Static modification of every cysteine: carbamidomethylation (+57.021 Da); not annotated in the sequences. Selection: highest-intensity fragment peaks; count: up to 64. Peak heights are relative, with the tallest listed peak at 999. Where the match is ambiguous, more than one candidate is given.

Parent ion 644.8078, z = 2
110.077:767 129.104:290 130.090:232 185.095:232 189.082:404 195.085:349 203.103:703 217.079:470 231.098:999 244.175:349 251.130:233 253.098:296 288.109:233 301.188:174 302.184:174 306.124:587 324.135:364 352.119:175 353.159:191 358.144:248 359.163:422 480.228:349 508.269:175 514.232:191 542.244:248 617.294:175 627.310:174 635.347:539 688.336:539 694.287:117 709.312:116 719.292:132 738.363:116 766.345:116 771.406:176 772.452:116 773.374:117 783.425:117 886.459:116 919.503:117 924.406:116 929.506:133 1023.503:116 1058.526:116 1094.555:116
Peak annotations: 617.294 [y5]; 688.336 [y6 +A]; 1058.526 [y9 +EQI]; 231.098 [b2 +TE]; 924.406 [b8]; 783.425 [y7-18]; 203.103 [a2]
Match: TEEQIAHDAFK
ID confidence: 90%
PTMs: none | Formula: C56H85N15O20 | Error: -6.6 ppm | Intensity explained: 23% | Backbone bonds with an ion: 4 of 10 | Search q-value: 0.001

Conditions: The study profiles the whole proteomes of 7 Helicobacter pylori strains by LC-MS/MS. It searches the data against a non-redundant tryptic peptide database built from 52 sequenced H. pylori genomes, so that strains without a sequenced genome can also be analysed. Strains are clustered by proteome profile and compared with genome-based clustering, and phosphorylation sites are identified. Sample conditions: organism: Helicobacter pylori. Digestion protease: trypsin.